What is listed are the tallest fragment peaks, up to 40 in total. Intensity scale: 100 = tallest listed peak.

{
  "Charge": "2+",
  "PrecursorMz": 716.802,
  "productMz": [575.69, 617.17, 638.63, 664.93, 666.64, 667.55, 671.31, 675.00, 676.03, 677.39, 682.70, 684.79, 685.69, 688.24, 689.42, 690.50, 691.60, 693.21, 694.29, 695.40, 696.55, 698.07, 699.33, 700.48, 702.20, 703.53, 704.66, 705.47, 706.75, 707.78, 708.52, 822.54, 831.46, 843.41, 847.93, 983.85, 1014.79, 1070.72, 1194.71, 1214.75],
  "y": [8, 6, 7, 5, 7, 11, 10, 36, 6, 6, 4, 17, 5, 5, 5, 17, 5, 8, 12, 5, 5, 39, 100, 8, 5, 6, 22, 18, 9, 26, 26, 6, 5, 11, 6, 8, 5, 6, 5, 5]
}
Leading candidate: M(ox)AGSSGSSNNFMAR
Est. probability: 90%
Formula: C55H89N19O22S2 | Calculated mass: 1431.5871 Da | Matched intensity: 6% | Bonds covered: 4 of 13 | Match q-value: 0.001 | Observed mass: 1431.589 Da | Order taken from the database: M1-A2, G3-S4, G6-N9, N10-R14
Identified fragments: 638.63: y5, 822.54: y7-NH3, 983.85: y9, 1070.72: y10, 1214.75: y12

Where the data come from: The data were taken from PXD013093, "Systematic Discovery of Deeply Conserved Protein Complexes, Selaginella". The sample under study is from Selaginella moellendorffii. The digestion used trypsin. Instrument of acquisition: Orbitrap Fusion Lumos. MS2 resolution: low (0.5 m/z tolerance).